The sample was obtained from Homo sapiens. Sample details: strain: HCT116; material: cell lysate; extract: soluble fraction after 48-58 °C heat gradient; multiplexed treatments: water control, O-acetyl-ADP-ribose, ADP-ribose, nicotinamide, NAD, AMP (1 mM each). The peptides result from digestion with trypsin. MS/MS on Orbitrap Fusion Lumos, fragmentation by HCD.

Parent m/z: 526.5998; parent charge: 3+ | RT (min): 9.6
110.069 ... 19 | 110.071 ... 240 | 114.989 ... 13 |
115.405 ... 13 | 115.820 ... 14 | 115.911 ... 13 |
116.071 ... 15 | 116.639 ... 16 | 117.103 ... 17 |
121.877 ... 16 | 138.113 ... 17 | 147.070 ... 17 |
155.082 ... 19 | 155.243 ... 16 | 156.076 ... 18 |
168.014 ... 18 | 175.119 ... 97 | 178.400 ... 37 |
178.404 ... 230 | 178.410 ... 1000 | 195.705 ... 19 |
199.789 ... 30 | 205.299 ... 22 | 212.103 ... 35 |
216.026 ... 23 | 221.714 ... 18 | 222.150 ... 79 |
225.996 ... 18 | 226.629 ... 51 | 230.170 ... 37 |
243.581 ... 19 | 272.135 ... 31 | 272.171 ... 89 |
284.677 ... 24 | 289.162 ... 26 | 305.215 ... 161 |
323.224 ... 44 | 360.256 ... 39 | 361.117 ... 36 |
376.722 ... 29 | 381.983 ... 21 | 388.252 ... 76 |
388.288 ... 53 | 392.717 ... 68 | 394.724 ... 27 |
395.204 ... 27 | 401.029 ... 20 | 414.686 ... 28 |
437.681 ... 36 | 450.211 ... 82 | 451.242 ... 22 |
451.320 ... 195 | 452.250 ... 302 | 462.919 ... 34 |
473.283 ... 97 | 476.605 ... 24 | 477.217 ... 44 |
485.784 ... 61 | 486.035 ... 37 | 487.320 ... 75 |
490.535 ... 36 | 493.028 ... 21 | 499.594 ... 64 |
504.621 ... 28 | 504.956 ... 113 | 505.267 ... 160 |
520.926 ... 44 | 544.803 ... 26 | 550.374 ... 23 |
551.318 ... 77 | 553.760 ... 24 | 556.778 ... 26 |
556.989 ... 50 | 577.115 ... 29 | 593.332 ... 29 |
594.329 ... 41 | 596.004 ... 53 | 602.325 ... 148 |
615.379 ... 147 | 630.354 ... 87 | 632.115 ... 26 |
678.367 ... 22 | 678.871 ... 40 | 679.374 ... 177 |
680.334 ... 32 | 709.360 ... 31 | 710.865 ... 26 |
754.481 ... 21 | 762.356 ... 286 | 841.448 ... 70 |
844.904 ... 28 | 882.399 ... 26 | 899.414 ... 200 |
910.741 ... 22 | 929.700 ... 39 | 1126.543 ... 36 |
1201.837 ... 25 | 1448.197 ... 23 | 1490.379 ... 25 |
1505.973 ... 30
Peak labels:
175.119 y1 +R
289.162 y2 +N
473.283 y4 +AL
602.325 y5 +E
762.356 y6 +C[Carbamidomethyl]
899.414 y7 +H
450.211 y7++
1126.543 y9 +VQ
452.250 b1 +[TMTpro]-M[Oxidation]
551.318 b2 +V
679.374 b3 +Q
272.135 y2-NH3
487.320 b2-CH4SO
615.379 b3-CH4SO
505.267 prec-CH4SO+++
520.926 prec-NH3+++
361.117 int C[Carbamidomethyl]EA
110.071 imm(H)
305.215 whole tag
Rank 1: [TMTpro]-M[Oxidation]VQHC[Carbamidomethyl]EALNR (99%)
Molecular formula: C58[13C]7H109N19[15N]2O20S2 | Monoisotopic mass: 1576.7775 Da | Error: +0.1 ppm | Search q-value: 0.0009 | Protein: GPN-loop GTPase 3 (GPN3, Q9UHW5) | Location: 23-32 | Observed mass: 1576.778 Da | Specificity: one end was not made by the enzyme | Residues the ladder does not order: A7-L8